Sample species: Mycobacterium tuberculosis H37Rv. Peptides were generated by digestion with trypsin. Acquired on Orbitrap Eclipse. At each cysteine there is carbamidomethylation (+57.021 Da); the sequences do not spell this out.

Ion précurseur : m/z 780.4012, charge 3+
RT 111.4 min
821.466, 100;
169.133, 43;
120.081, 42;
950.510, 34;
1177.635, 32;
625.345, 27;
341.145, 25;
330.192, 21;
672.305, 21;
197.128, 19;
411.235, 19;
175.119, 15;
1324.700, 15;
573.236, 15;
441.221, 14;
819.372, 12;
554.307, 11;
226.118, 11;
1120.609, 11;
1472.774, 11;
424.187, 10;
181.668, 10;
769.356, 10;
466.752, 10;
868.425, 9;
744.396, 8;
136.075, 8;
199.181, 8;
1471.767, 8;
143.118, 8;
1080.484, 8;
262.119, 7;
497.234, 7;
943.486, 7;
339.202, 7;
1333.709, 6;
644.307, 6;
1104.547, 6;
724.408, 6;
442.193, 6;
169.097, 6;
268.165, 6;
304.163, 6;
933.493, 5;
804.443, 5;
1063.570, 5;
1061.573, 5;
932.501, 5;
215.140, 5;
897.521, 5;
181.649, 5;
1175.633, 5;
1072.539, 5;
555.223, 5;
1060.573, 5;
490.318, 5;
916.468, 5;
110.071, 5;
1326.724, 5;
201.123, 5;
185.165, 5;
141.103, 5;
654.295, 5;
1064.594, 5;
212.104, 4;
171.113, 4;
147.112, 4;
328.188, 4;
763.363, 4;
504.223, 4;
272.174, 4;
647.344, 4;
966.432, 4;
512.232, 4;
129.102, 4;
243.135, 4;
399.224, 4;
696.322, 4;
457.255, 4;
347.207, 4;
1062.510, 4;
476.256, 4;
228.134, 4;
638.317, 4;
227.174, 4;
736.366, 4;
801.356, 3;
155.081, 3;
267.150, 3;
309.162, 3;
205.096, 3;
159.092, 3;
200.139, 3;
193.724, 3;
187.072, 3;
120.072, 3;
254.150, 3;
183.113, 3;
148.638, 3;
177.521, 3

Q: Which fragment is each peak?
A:
175.12: y1 +R
304.16: y2 +E
441.22: y3 +H
554.31: y4 +L
625.35: y5 +A
724.41: y6 +V
821.47: y7 +P
411.24: y7++
950.51: y8 +E
1120.61: y10 +GI
1177.64: y11 +G
1324.70: y12 +F
1471.77: y13 +F
197.13: b2 +PV
638.32: b7
769.36: b8 +M
868.43: b9 +V
424.19: y3-NH3
804.44: y7-NH3
932.50: y8-H2O
933.49: y8-NH3
466.75: y8-H2O++
347.21: b4-H2O
169.13: a2
141.10: internal-PA-CO
143.12: internal-GI-CO
169.10: internal-PA
171.11: internal-GI
205.10: internal-FG
215.14: internal-IE-CO
226.12: internal-PAG
228.13: internal-GGI
243.14: internal-IE
262.12: internal-FGG
268.17: internal-VPA
341.15: internal-PAGD
442.19: internal-PAGDT
573.24: internal-PAGDTM
110.07: immonium H
120.08: immonium F
1472.77: y13 isotope

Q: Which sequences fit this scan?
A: PVPAGDTMVFFGGIEPVALHER
Probability correct: 99%

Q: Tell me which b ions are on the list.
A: b2, b7, b8 and b9.

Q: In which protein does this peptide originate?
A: Uncharacterized protein (Rv0613c, I6Y897), residues 609 to 630.

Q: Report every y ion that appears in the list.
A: y1, y2, y3, y4, y5, y6, y7, y8, y10, y11, y12 and y13.

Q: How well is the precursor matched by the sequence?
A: The calculated m/z is 780.3999, so the error is +1.6 ppm.